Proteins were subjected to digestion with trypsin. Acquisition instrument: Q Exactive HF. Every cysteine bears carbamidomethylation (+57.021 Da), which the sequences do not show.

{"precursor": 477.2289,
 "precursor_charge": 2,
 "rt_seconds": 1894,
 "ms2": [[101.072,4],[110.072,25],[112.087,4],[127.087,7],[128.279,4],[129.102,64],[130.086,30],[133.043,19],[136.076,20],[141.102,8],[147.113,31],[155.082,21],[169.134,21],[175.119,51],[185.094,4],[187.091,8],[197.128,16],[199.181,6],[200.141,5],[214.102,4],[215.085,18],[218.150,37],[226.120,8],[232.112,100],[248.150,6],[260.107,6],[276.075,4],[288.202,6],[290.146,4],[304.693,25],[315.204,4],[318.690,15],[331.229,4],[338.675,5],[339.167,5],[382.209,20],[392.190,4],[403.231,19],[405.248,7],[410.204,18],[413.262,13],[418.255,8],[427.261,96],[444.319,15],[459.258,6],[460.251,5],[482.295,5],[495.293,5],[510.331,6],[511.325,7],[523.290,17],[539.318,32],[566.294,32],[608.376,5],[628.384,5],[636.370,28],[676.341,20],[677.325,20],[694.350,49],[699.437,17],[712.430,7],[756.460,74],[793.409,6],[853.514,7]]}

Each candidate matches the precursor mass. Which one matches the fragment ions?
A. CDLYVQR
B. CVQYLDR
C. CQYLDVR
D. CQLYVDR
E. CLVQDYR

B: CVQYLDR. How many b and y ions match? 2 for A, 6 for B, 2 for C, 3 for D and 2 for E.

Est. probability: 0.99
Peak identities: y1 +R at 175.119 | y2 +D at 290.146 | y3 +L at 403.231 | y4 +Y at 566.294 | y5 +Q at 694.350 | b2 +CV at 260.107 | y5-18 at 676.341 | y5-17 at 677.325 | y5-18^2 at 338.675 | y5-17^2 at 339.167 | a1 at 133.043 | a2 at 232.112 | imm(Q) at 101.072 | imm(R-17) at 112.087 | imm(Y) at 136.076